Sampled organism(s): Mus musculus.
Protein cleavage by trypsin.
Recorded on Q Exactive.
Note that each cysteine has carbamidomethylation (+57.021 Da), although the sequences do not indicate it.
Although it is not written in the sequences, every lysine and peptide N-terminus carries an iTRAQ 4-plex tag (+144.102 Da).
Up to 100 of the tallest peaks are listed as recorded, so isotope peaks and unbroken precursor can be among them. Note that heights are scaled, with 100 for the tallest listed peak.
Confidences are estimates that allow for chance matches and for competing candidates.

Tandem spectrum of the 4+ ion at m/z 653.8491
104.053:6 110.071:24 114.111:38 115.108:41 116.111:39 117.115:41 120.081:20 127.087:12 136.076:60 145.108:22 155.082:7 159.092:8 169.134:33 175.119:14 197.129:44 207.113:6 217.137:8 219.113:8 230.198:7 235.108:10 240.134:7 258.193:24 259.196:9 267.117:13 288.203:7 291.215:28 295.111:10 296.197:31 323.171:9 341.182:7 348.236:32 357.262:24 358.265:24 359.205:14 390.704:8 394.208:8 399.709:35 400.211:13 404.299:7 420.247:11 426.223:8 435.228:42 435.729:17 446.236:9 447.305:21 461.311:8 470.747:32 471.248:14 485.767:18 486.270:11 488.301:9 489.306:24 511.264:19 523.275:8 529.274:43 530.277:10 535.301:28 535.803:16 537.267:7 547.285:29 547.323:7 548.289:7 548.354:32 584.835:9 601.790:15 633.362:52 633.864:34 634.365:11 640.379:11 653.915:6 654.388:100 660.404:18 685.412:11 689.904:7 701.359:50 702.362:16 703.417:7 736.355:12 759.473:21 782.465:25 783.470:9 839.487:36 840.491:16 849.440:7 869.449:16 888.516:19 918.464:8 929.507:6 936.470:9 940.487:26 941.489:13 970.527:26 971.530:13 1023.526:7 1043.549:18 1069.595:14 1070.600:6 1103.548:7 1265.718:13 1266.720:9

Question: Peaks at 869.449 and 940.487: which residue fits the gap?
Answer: The spacing of 71.038 matches alanine (A), whose residue mass is 71.037.

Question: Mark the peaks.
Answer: y1 at 291.215; y2 at 348.236; y3 at 447.305; y4 at 548.354; y5 at 685.412; y6 at 782.465; y7 at 839.487; y7 2+ at 420.247; y8 at 970.527; y8 2+ at 485.767; y9 at 1069.595; y9 2+ at 535.301; y10 2+ at 584.835; y11 at 1265.718; y11 2+ at 633.362; y12 2+ at 689.904; b2 at 359.205; b3 at 446.236; b4 at 547.285; b6 at 701.359; b8 at 869.449; b9 at 940.487; b10 at 1103.548; b4-H2O at 529.274; internal PG-CO at 127.087; internal PG at 155.082; internal PV-CO at 169.134; internal PV at 197.129; internal AY-CO at 207.113; internal AY at 235.108; internal PAA at 240.134; internal YM-CO at 267.117; internal YM at 295.111; internal PVV at 296.197; internal PGPA at 323.171; internal PGPAA at 394.208; immonium M at 104.053; immonium H at 110.071; immonium Y at 136.076; cleaved tag at 145.108; reporter at 114.111; reporter at 115.108; reporter at 116.111; reporter at 117.115; y8 2+ isotope at 486.270; b4-H2O isotope at 530.277; y9 2+ isotope at 535.803; b4 isotope at 548.289; y11 2+ isotope at 633.864; y11 2+ 2nd isotope at 634.365; b6 isotope at 702.362; y6 isotope at 783.470; y7 isotope at 840.491; b9 isotope at 941.489; y8 isotope at 971.530; y9 isotope at 1070.600; y11 isotope at 1266.720

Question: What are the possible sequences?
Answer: VDSTPGPAAYMLPVVMGPHTVGK (99%)

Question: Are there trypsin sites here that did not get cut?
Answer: Count: 0.

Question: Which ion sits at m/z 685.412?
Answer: The signal at m/z 685.412 corresponds to y5, namely the last 5 residues (HTVGK), charge 1+.

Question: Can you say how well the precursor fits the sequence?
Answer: m/z calculated: 653.8509. Resulting error: -2.8 ppm.